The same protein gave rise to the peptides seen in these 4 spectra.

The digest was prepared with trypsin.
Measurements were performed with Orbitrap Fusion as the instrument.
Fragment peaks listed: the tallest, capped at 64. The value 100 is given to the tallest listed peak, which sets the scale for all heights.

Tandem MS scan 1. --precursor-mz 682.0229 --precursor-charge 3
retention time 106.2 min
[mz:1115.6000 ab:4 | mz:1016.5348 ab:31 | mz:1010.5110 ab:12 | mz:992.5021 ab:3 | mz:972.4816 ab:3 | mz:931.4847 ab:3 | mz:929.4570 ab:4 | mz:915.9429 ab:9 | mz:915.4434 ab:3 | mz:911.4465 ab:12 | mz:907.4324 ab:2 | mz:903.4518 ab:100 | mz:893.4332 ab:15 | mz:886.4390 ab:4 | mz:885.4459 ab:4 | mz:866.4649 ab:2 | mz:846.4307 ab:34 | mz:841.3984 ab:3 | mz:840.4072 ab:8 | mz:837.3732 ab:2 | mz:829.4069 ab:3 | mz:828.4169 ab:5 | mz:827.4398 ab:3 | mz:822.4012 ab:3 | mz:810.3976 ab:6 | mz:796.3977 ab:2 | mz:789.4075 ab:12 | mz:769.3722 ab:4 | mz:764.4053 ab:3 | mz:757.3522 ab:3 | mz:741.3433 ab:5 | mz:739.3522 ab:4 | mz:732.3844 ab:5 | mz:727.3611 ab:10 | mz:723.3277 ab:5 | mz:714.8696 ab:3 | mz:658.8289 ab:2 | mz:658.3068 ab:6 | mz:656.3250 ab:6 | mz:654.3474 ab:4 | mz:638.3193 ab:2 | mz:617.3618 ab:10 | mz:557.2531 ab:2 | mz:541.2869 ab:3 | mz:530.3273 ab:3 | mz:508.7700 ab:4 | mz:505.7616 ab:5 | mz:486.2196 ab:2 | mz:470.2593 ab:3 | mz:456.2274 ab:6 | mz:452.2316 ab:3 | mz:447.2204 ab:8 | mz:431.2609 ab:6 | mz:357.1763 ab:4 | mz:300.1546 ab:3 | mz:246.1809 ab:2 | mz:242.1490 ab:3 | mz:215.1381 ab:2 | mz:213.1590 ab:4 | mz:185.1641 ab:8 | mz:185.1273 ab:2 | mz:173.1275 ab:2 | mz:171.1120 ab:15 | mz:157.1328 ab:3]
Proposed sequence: AVADLADATTVIGGGDSVNAVK
Probability correct: 99%
Fragment ions:
[mz:1115.6000 ab:4 = y12 | mz:1016.5348 ab:31 = y11 | mz:1010.5110 ab:12 = b11-H2O | mz:992.5021 ab:3 = unassigned | mz:972.4816 ab:3 = unassigned | mz:931.4847 ab:3 = unassigned | mz:929.4570 ab:4 = b10 | mz:915.9429 ab:9 = unassigned | mz:915.4434 ab:3 = unassigned | mz:911.4465 ab:12 = b10-H2O | mz:907.4324 ab:2 = unassigned | mz:903.4518 ab:100 = y10 | mz:893.4332 ab:15 = unassigned | mz:886.4390 ab:4 = unassigned | mz:885.4459 ab:4 = y10-H2O | mz:866.4649 ab:2 = unassigned | mz:846.4307 ab:34 = y9 | mz:841.3984 ab:3 = unassigned | mz:840.4072 ab:8 = unassigned | mz:837.3732 ab:2 = unassigned | mz:829.4069 ab:3 = y9-NH3 | mz:828.4169 ab:5 = b9 | mz:827.4398 ab:3 = unassigned | mz:822.4012 ab:3 = unassigned | mz:810.3976 ab:6 = b9-H2O | mz:796.3977 ab:2 = unassigned | mz:789.4075 ab:12 = y8 | mz:769.3722 ab:4 = unassigned | mz:764.4053 ab:3 = unassigned | mz:757.3522 ab:3 = unassigned | mz:741.3433 ab:5 = unassigned | mz:739.3522 ab:4 = unassigned | mz:732.3844 ab:5 = y7 | mz:727.3611 ab:10 = b8 | mz:723.3277 ab:5 = unassigned | mz:714.8696 ab:3 = unassigned | mz:658.8289 ab:2 = unassigned | mz:658.3068 ab:6 = unassigned | mz:656.3250 ab:6 = b7 | mz:654.3474 ab:4 = unassigned | mz:638.3193 ab:2 = b7-H2O | mz:617.3618 ab:10 = y6 | mz:557.2531 ab:2 = unassigned | mz:541.2869 ab:3 = unassigned | mz:530.3273 ab:3 = y5 | mz:508.7700 ab:4 = y11^2 | mz:505.7616 ab:5 = unassigned | mz:486.2196 ab:2 = unassigned | mz:470.2593 ab:3 = b5 | mz:456.2274 ab:6 = unassigned | mz:452.2316 ab:3 = y10^2 | mz:447.2204 ab:8 = unassigned | mz:431.2609 ab:6 = y4 | mz:357.1763 ab:4 = b4 | mz:300.1546 ab:3 = int. ADL | mz:246.1809 ab:2 = y2 | mz:242.1490 ab:3 = b3 | mz:215.1381 ab:2 = unassigned | mz:213.1590 ab:4 = int. VI | mz:185.1641 ab:8 = int. VI-CO | mz:185.1273 ab:2 = int. LA | mz:173.1275 ab:2 = unassigned | mz:171.1120 ab:15 = b2 | mz:157.1328 ab:3 = int. LA-CO]

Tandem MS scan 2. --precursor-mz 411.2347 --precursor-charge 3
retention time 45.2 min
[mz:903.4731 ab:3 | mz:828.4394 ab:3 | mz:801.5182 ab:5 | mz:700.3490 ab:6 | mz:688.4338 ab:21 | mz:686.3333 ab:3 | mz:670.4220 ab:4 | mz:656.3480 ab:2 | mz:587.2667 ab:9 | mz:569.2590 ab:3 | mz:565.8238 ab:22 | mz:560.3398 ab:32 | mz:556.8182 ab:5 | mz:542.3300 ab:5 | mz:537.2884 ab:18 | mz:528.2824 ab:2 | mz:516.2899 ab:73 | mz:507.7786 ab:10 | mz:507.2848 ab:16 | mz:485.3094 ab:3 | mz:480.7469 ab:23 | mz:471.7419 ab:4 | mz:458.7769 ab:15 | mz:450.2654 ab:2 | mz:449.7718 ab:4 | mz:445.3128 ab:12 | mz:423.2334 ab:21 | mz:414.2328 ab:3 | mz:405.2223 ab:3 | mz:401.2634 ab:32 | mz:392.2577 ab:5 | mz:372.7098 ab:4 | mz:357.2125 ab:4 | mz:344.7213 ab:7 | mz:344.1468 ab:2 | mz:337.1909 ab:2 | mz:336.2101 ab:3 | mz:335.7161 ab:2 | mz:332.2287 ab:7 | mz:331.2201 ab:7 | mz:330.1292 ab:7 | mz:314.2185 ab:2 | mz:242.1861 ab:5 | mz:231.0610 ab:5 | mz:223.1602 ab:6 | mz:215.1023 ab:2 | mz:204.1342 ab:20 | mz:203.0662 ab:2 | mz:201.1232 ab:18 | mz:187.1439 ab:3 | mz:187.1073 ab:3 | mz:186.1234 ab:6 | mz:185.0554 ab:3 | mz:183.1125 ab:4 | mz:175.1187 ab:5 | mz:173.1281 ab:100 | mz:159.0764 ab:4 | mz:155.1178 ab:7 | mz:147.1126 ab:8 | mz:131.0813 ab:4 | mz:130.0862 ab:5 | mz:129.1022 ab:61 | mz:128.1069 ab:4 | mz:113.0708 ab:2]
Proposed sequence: TVDDLKDLKGK
Probability correct: 99%
Fragment ions:
[mz:903.4731 ab:3 = unassigned | mz:828.4394 ab:3 = unassigned | mz:801.5182 ab:5 = y7 | mz:700.3490 ab:6 = unassigned | mz:688.4338 ab:21 = y6 | mz:686.3333 ab:3 = unassigned | mz:670.4220 ab:4 = y6-H2O | mz:656.3480 ab:2 = unassigned | mz:587.2667 ab:9 = unassigned | mz:569.2590 ab:3 = unassigned | mz:565.8238 ab:22 = y10^2 | mz:560.3398 ab:32 = y5 | mz:556.8182 ab:5 = y10-H2O^2 | mz:542.3300 ab:5 = y5-H2O | mz:537.2884 ab:18 = unassigned | mz:528.2824 ab:2 = unassigned | mz:516.2899 ab:73 = y9^2 | mz:507.7786 ab:10 = y9-NH3^2 | mz:507.2848 ab:16 = y9-H2O^2 | mz:485.3094 ab:3 = int. KDLK | mz:480.7469 ab:23 = unassigned | mz:471.7419 ab:4 = unassigned | mz:458.7769 ab:15 = y8^2 | mz:450.2654 ab:2 = y8-NH3^2 | mz:449.7718 ab:4 = y8-H2O^2 | mz:445.3128 ab:12 = y4 | mz:423.2334 ab:21 = unassigned | mz:414.2328 ab:3 = int. DLKG | mz:405.2223 ab:3 = unassigned | mz:401.2634 ab:32 = y7^2 | mz:392.2577 ab:5 = y7-H2O^2 | mz:372.7098 ab:4 = unassigned | mz:357.2125 ab:4 = int. DLK | mz:344.7213 ab:7 = y6^2 | mz:344.1468 ab:2 = int. DDL | mz:337.1909 ab:2 = unassigned | mz:336.2101 ab:3 = y6-NH3^2 | mz:335.7161 ab:2 = y6-H2O^2 | mz:332.2287 ab:7 = y3 | mz:331.2201 ab:7 = unassigned | mz:330.1292 ab:7 = int. VDD | mz:314.2185 ab:2 = y3-H2O | mz:242.1861 ab:5 = int. LK | mz:231.0610 ab:5 = int. DD | mz:223.1602 ab:6 = y4^2 | mz:215.1023 ab:2 = int. VD | mz:204.1342 ab:20 = y2 | mz:203.0662 ab:2 = int. DD-CO | mz:201.1232 ab:18 = b2 | mz:187.1439 ab:3 = unassigned | mz:187.1073 ab:3 = y2-NH3 | mz:186.1234 ab:6 = y2-H2O | mz:185.0554 ab:3 = unassigned | mz:183.1125 ab:4 = b2-H2O | mz:175.1187 ab:5 = unassigned | mz:173.1281 ab:100 = a2 | mz:159.0764 ab:4 = unassigned | mz:155.1178 ab:7 = unassigned | mz:147.1126 ab:8 = y1 | mz:131.0813 ab:4 = unassigned | mz:130.0862 ab:5 = y1-NH3 | mz:129.1022 ab:61 = y1-H2O | mz:128.1069 ab:4 = unassigned | mz:113.0708 ab:2 = unassigned]

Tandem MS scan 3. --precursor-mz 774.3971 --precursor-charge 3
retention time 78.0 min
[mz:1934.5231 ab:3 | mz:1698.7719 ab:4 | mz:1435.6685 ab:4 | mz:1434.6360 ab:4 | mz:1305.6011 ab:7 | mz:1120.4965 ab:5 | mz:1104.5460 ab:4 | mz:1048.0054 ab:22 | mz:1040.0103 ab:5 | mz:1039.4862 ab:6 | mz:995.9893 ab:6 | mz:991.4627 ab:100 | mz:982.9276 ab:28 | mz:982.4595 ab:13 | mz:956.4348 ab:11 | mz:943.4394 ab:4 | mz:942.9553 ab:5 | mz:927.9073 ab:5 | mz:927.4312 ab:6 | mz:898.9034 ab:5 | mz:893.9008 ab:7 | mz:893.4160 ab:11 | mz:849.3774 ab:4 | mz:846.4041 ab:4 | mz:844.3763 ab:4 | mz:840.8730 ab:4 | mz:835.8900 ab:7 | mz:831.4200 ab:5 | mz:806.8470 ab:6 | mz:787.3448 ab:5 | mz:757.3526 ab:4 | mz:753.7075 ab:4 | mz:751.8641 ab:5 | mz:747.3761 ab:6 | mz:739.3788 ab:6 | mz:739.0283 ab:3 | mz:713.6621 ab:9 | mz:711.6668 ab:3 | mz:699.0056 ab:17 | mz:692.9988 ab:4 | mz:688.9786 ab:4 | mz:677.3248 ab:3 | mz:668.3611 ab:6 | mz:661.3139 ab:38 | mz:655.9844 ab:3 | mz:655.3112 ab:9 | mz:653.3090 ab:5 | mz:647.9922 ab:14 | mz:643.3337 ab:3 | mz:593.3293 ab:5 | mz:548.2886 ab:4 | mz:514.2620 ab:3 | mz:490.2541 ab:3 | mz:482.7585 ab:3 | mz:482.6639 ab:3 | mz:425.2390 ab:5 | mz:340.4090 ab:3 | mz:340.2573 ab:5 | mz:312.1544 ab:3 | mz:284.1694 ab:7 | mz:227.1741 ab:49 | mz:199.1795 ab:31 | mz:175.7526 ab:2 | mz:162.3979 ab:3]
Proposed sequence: LLLPVDHVEGKEFSNETEHK
Probability correct: 99%
Fragment ions:
[mz:1934.5231 ab:3 = unassigned | mz:1698.7719 ab:4 = unassigned | mz:1435.6685 ab:4 = unassigned | mz:1434.6360 ab:4 = y12 | mz:1305.6011 ab:7 = y11 | mz:1120.4965 ab:5 = y9 | mz:1104.5460 ab:4 = y19^2 | mz:1048.0054 ab:22 = y18^2 | mz:1040.0103 ab:5 = unassigned | mz:1039.4862 ab:6 = y18-NH3^2 | mz:995.9893 ab:6 = unassigned | mz:991.4627 ab:100 = y8 | mz:982.9276 ab:28 = unassigned | mz:982.4595 ab:13 = y17-H2O^2 | mz:956.4348 ab:11 = unassigned | mz:943.4394 ab:4 = unassigned | mz:942.9553 ab:5 = y16^2 | mz:927.9073 ab:5 = unassigned | mz:927.4312 ab:6 = unassigned | mz:898.9034 ab:5 = unassigned | mz:893.9008 ab:7 = unassigned | mz:893.4160 ab:11 = y15^2 | mz:849.3774 ab:4 = unassigned | mz:846.4041 ab:4 = unassigned | mz:844.3763 ab:4 = y7 | mz:840.8730 ab:4 = unassigned | mz:835.8900 ab:7 = y14^2 | mz:831.4200 ab:5 = b15-NH3^2 | mz:806.8470 ab:6 = unassigned | mz:787.3448 ab:5 = unassigned | mz:757.3526 ab:4 = y6 | mz:753.7075 ab:4 = unassigned | mz:751.8641 ab:5 = unassigned | mz:747.3761 ab:6 = unassigned | mz:739.3788 ab:6 = unassigned | mz:739.0283 ab:3 = unassigned | mz:713.6621 ab:9 = unassigned | mz:711.6668 ab:3 = unassigned | mz:699.0056 ab:17 = y18^3 | mz:692.9988 ab:4 = unassigned | mz:688.9786 ab:4 = unassigned | mz:677.3248 ab:3 = int. PVDHVE | mz:668.3611 ab:6 = unassigned | mz:661.3139 ab:38 = y17^3 | mz:655.9844 ab:3 = unassigned | mz:655.3112 ab:9 = unassigned | mz:653.3090 ab:5 = y11^2 | mz:647.9922 ab:14 = unassigned | mz:643.3337 ab:3 = unassigned | mz:593.3293 ab:5 = unassigned | mz:548.2886 ab:4 = unassigned | mz:514.2620 ab:3 = y4 | mz:490.2541 ab:3 = unassigned | mz:482.7585 ab:3 = unassigned | mz:482.6639 ab:3 = unassigned | mz:425.2390 ab:5 = int. LPVD | mz:340.4090 ab:3 = unassigned | mz:340.2573 ab:5 = b3 | mz:312.1544 ab:3 = int. PVD | mz:284.1694 ab:7 = y2 | mz:227.1741 ab:49 = b2 | mz:199.1795 ab:31 = a2 | mz:175.7526 ab:2 = unassigned | mz:162.3979 ab:3 = unassigned]

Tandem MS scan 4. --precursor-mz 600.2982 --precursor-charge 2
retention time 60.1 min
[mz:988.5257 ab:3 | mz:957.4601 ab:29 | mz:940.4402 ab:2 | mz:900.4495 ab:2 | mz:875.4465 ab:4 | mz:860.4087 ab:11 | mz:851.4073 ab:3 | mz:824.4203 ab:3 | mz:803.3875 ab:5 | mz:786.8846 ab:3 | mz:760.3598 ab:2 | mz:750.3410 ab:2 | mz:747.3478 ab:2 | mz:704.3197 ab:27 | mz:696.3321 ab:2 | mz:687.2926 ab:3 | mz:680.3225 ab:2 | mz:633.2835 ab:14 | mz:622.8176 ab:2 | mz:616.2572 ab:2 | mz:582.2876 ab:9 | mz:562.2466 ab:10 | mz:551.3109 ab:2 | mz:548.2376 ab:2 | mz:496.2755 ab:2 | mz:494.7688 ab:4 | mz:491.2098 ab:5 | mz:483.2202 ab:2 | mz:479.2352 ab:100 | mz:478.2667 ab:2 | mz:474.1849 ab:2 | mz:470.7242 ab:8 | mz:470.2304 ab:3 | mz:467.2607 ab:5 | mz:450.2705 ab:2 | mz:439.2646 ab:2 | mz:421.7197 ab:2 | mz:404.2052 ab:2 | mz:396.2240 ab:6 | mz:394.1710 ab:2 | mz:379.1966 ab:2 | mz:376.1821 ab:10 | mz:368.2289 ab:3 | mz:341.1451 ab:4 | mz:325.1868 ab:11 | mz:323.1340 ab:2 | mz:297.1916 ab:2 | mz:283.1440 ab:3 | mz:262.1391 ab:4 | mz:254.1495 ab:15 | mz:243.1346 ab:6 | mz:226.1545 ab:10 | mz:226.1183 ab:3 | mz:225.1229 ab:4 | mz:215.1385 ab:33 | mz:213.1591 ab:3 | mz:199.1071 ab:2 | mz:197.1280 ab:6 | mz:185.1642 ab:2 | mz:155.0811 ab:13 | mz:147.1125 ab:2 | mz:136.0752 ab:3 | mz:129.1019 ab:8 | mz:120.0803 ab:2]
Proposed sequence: ELPGVAAADNKD
Probability correct: 99%
Fragment ions:
[mz:988.5257 ab:3 = unassigned | mz:957.4601 ab:29 = y10 | mz:940.4402 ab:2 = y10-NH3 | mz:900.4495 ab:2 = unassigned | mz:875.4465 ab:4 = unassigned | mz:860.4087 ab:11 = y9 | mz:851.4073 ab:3 = unassigned | mz:824.4203 ab:3 = b9 | mz:803.3875 ab:5 = y8 | mz:786.8846 ab:3 = unassigned | mz:760.3598 ab:2 = unassigned | mz:750.3410 ab:2 = unassigned | mz:747.3478 ab:2 = unassigned | mz:704.3197 ab:27 = y7 | mz:696.3321 ab:2 = unassigned | mz:687.2926 ab:3 = y7-NH3 | mz:680.3225 ab:2 = unassigned | mz:633.2835 ab:14 = y6 | mz:622.8176 ab:2 = unassigned | mz:616.2572 ab:2 = y6-NH3 | mz:582.2876 ab:9 = unassigned | mz:562.2466 ab:10 = y5 | mz:551.3109 ab:2 = unassigned | mz:548.2376 ab:2 = unassigned | mz:496.2755 ab:2 = b5 | mz:494.7688 ab:4 = unassigned | mz:491.2098 ab:5 = y4 | mz:483.2202 ab:2 = unassigned | mz:479.2352 ab:100 = y10^2 | mz:478.2667 ab:2 = b5-H2O | mz:474.1849 ab:2 = y4-NH3 | mz:470.7242 ab:8 = y10-NH3^2 | mz:470.2304 ab:3 = y10-H2O^2 | mz:467.2607 ab:5 = int. PGVAAA | mz:450.2705 ab:2 = unassigned | mz:439.2646 ab:2 = unassigned | mz:421.7197 ab:2 = unassigned | mz:404.2052 ab:2 = unassigned | mz:396.2240 ab:6 = int. PGVAA | mz:394.1710 ab:2 = unassigned | mz:379.1966 ab:2 = b4-H2O | mz:376.1821 ab:10 = y3 | mz:368.2289 ab:3 = unassigned | mz:341.1451 ab:4 = unassigned | mz:325.1868 ab:11 = int. PGVA | mz:323.1340 ab:2 = unassigned | mz:297.1916 ab:2 = unassigned | mz:283.1440 ab:3 = unassigned | mz:262.1391 ab:4 = y2 | mz:254.1495 ab:15 = int. PGV | mz:243.1346 ab:6 = b2 | mz:226.1545 ab:10 = unassigned | mz:226.1183 ab:3 = unassigned | mz:225.1229 ab:4 = b2-H2O | mz:215.1385 ab:33 = a2 | mz:213.1591 ab:3 = unassigned | mz:199.1071 ab:2 = unassigned | mz:197.1280 ab:6 = unassigned | mz:185.1642 ab:2 = unassigned | mz:155.0811 ab:13 = int. PG | mz:147.1125 ab:2 = unassigned | mz:136.0752 ab:3 = unassigned | mz:129.1019 ab:8 = unassigned | mz:120.0803 ab:2 = unassigned]

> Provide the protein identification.
Phosphoglycerate kinase (pgk, A0AA41K8E6, Enterocloster citroniae).

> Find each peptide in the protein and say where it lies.
TVDDLKDLKGK (6-16), LLLPVDHVEGKEFSNETEHK (272-291), AVADLADATTVIGGGDSVNAVK (347-368), ELPGVAAADNKD (394-405).

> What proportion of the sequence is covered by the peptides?
They account for 65 of the protein's 405 residues (16%).